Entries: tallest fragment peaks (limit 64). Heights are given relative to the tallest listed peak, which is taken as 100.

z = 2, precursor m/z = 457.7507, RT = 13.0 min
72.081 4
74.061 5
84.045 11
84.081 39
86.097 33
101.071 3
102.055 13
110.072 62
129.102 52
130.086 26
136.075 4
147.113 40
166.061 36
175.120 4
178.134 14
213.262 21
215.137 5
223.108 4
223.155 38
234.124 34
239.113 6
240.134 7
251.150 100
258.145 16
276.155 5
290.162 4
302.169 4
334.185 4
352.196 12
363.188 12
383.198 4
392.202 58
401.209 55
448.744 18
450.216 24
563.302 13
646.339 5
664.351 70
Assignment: LHTLSSEK
Assignment confidence: 99%
PTMs: none; Calculated monoisotopic mass: 913.4869 Da; Precursor mass error: -0.1 ppm; Bond coverage: 7 of 7; Measured neutral mass: 913.487 Da; Order taken from the database: none
Peak identities:
y1 147.113
y2 276.155
y3 363.188
y4 450.216
y5 563.302
y6 664.351
y7 2+ 401.209
b2 251.150
b3 352.196
y1-H2O 129.102
y1-NH3 130.086
y2-H2O 258.145
y6-H2O 646.339
y7-H2O 2+ 392.202
b3-H2O 334.185
a2 223.155
precursor-H2O 2+ 448.744
internal TL 215.137
internal HT 239.113
internal TLS 302.169
immonium T 74.061
immonium E-H2O 84.045
immonium K-NH3 84.081
immonium L/I 86.097
immonium E 102.055
immonium H 110.072

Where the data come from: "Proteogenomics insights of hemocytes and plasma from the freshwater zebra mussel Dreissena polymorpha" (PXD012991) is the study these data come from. The sample material stems from Dreissena polymorpha. Digestion protease: trypsin. These spectra were measured on Q Exactive.